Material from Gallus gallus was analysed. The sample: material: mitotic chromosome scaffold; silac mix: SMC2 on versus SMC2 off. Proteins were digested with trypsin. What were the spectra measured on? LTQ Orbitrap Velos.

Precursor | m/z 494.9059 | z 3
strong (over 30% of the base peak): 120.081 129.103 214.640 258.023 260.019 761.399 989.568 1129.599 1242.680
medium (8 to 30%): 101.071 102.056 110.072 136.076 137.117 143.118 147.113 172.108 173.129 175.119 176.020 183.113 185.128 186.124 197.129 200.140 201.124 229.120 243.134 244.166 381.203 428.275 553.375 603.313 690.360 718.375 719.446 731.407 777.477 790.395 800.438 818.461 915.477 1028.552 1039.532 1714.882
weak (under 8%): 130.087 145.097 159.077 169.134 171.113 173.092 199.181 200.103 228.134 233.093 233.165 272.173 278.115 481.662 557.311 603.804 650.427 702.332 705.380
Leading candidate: no confident match
Precursor neutral mass: 1481.696 Da